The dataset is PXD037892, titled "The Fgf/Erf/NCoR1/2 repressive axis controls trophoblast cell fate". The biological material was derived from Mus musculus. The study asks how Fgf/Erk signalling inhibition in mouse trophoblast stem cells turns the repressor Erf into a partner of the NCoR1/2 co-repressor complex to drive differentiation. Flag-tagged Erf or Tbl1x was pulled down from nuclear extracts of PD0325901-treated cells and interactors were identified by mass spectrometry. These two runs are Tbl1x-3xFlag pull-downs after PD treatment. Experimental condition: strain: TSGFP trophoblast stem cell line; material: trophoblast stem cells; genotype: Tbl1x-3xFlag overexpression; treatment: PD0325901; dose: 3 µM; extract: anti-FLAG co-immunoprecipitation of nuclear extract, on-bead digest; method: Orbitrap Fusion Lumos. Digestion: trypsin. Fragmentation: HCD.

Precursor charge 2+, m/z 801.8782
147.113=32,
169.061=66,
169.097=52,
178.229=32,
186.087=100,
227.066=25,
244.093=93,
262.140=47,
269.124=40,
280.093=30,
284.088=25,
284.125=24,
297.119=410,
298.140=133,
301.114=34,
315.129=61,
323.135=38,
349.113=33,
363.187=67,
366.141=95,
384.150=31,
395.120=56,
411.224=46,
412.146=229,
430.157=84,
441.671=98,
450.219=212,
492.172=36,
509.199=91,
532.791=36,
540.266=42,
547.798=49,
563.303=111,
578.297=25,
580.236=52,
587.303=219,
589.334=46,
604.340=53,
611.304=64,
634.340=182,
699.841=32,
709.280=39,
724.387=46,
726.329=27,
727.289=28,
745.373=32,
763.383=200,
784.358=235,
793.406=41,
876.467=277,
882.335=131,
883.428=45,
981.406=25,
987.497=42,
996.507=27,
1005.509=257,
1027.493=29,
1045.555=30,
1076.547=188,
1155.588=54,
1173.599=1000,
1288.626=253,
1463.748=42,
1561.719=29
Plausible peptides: {"EGQDPAELEALSTDK": "confident"}
Chemical formula: C66H107N17O29 | Theoretical neutral mass: 1601.7421 Da | Explained intensity: 77% | Bonds covered: 12 of 14 | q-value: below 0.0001 | Neutral mass: 1601.742 Da | Order not shown by the fragments: E1-Q3
Ions assigned: 147.113 y1, 169.061 b2-H2O, 169.097 internal PA, 186.087 internal GQ, 244.093 internal QD, 262.140 y2, 284.125 internal DPA, 297.119 b3-H2O, 298.140 internal PAE, 301.114 internal GQD, 315.129 b3, 363.187 y3, 411.224 internal PAEL, 412.146 b4-H2O, 430.157 b4, 450.219 y4, 509.199 b5-H2O, 540.266 internal PAELE, 563.303 y5, 578.297 y11-H2O++, 580.236 b6-H2O, 587.303 y11++, 611.304 internal PAELEA, 634.340 y6, 699.841 y13-H2O++, 709.280 b7-H2O, 727.289 b7, 745.373 y7-H2O, 763.383 y7, 876.467 y8, 987.497 y9-H2O, 1005.509 y9, 1076.547 y10, 1155.588 y11-H2O, 1173.599 y11, 1288.626 y12